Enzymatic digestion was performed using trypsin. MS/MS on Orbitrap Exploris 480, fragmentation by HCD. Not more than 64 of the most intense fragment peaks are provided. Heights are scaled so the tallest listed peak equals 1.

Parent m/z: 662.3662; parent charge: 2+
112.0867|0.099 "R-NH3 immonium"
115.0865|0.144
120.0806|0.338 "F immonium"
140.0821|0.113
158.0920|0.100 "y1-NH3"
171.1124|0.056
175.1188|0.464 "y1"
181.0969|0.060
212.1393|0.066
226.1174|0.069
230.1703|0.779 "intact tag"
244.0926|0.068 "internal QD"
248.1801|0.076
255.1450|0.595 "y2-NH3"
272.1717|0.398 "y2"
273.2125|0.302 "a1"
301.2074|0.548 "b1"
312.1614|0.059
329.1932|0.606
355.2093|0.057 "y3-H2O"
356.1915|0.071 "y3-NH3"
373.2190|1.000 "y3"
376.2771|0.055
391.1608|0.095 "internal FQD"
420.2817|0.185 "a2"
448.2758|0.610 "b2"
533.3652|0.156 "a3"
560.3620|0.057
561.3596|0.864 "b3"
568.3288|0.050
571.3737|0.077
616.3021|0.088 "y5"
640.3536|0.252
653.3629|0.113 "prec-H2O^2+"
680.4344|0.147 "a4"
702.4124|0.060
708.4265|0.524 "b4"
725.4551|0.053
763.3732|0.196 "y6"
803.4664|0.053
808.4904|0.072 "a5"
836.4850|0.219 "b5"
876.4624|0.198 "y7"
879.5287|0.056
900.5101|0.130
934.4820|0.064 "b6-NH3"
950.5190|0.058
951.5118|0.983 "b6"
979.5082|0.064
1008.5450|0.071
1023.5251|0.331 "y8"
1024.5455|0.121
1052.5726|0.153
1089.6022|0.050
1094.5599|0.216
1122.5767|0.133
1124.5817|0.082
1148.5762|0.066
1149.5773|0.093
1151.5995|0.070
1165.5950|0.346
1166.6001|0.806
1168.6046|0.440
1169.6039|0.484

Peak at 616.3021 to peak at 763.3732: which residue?
The match is phenylalanine (F): gap 147.0711, residue mass 147.0684.

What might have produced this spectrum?
(+229.16)-AFLFQDTPR - very high

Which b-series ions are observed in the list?
b1, b2, b3, b4, b5 and b6.